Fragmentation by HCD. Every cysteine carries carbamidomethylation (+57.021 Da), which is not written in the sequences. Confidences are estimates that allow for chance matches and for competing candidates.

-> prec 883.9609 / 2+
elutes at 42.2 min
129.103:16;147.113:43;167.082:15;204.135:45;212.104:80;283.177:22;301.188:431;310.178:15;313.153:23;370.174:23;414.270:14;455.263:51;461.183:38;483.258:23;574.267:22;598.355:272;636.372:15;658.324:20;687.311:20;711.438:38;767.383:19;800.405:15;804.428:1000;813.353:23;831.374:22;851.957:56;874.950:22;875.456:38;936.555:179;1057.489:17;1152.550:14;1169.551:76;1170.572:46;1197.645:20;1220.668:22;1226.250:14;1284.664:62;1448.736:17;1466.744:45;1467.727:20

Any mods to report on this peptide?
Yes. The peptide carries the following: oxidation on M9.

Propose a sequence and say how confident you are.
PNTGLSGGM[+15.9949]PGALPSLPGK
P(correct): 99%

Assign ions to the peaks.
147.113,y(1) +K
204.135,y(2) +G
301.188,y(3) +P
414.270,y(4) +L
598.355,y(6) +PS
711.438,y(7) +L
936.555,y(10) +PGA
1197.645,y(13) +GGM[+15.9949]
1284.664,y(14) +S
212.104,b(2) +PN
313.153,b(3) +T
370.174,b(4) +G
483.258,b(5) +L
831.374,b(9)
1169.551,b(13)
1466.744,b(16) +PSL
129.103,y(1)-H2O
283.177,y(3)-H2O
1220.668,y(14)-CH4SO
813.353,b(9)-H2O
1152.550,b(13)-NH3
1448.736,b(16)-H2O
455.263,a(5)
851.957,prec-CH4SO^2
874.950,prec-H2O^2
875.456,prec-NH3^2

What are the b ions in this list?
b2, b3, b4, b5, b9, b13 and b16.